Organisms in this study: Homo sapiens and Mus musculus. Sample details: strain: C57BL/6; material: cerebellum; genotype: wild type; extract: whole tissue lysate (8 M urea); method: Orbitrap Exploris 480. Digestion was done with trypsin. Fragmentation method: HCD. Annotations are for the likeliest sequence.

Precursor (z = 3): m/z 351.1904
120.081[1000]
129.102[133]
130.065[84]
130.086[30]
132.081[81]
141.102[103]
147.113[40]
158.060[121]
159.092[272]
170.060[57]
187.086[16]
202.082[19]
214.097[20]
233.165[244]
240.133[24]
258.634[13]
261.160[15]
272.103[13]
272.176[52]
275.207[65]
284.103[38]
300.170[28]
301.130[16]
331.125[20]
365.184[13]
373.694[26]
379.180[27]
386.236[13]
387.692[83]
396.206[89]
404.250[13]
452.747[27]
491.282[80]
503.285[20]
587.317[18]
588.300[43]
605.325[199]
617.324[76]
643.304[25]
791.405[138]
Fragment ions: y1+ = 147.11; y2+ = 275.21; y3+ = 404.25; y4+ = 491.28; y5+ = 605.33; y6+ = 791.41; y6++ = 396.21; y7++ = 452.75; b2+ = 261.16; y1-H2O+ = 129.10; y1-NH3+ = 130.09; y3-H2O+ = 386.24; y5-H2O+ = 587.32; y5-NH3+ = 588.30; y6-NH3++ = 387.69; a2+ = 233.17; internal NS = 202.08; internal IW-CO = 272.18; internal IW = 300.17; internal WN = 301.13; internal NSE = 331.13; immonium F = 120.08; immonium W = 159.09
Candidate peptides:
1) FIWNSEKK (very strong)
Molecular formula: C50H74N12O13 | Theoretical neutral mass: 1050.5498 Da | Explained intensity: 78% | Cleavages seen: 7 of 7 | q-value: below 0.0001 | Residues the ladder does not order: none